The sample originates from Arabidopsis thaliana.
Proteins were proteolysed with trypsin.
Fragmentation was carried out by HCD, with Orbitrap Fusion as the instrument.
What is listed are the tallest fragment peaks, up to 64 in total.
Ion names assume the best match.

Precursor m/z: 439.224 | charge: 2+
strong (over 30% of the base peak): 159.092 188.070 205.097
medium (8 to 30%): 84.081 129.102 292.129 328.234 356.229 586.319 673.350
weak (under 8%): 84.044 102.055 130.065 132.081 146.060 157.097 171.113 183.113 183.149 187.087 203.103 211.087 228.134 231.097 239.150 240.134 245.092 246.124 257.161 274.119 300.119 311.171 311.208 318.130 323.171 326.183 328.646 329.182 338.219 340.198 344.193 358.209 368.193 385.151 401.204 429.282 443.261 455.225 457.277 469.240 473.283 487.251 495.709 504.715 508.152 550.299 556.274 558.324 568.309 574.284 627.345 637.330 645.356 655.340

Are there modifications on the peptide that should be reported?
No, none to report.

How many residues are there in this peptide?
8 residues in total.

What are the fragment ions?
E-H2O immonium = 84.04 | K-NH3 immonium = 84.08 | E immonium = 102.06 | W immonium = 159.09 | y1-H2O = 187.09 | y1 = 205.10 | internal GAV = 228.13 | b3-H2O = 239.15 | b3-NH3 = 240.13 | b3 = 257.16 | y2-H2O = 274.12 | y2 = 292.13 | internal TES-H2O = 300.12 | internal TES = 318.13 | a4 = 328.23 | internal GAVT = 329.18 | b4-H2O = 338.22 | b4 = 356.23 | internal AVTE = 401.20 | a5 = 429.28 | b5 = 457.28 | a6 = 558.32 | b6-H2O = 568.31 | b6 = 586.32 | a7 = 645.36 | b7-H2O = 655.34 | b7 = 673.35

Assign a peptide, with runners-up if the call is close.
KGAVTESW
Conf.: very strong
Competing matches: nothing close

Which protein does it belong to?
Nucleic acid-binding protein (MGN6.19, F4JXC2), residues 183 to 190; it is shared, with other genes numbering 4.